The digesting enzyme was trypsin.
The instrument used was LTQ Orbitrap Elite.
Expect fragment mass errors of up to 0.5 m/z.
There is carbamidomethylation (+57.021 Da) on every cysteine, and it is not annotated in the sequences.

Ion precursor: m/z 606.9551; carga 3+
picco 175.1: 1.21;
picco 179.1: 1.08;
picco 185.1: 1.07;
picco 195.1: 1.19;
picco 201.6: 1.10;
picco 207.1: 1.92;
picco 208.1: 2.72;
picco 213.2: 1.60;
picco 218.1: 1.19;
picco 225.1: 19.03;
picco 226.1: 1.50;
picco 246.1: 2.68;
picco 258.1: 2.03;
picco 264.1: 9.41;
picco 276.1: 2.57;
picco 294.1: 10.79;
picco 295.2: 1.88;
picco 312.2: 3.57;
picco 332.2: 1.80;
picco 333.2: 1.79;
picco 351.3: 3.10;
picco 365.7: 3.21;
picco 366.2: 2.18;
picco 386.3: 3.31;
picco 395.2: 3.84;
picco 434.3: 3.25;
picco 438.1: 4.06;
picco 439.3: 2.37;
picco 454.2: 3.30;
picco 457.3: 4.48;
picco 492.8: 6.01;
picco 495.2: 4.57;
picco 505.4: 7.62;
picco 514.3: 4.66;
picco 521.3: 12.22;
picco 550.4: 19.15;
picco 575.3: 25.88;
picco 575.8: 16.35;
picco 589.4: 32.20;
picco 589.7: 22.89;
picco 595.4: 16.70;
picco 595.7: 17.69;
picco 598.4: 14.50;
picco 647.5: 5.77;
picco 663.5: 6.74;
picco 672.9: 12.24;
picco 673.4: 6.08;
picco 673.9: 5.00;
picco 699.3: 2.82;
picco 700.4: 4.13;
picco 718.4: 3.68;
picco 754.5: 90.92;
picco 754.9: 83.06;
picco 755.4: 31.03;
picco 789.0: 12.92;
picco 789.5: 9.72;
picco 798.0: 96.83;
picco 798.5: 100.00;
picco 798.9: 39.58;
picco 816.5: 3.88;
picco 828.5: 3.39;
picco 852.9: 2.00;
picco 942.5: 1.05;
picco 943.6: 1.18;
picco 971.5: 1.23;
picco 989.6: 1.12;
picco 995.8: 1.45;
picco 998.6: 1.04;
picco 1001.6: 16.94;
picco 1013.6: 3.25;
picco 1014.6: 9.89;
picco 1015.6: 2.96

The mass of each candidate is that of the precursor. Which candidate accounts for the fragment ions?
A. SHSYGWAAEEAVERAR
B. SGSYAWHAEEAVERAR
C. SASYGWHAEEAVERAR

Selected: A, SHSYGWAAEEAVERAR.

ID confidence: very strong
Peak identities: {"y14^2": 798.0, "y13^2": 754.5, "b2": 225.1, "b11^2": 595.7, "y14-18^2": 789.0, "y12^2": 672.9, "b3-18": 294.1, "b7": 789.5, "b9^2": 495.2, "b7^2": 395.2, "b6": 718.4, "b3": 312.2, "y2": 246.1}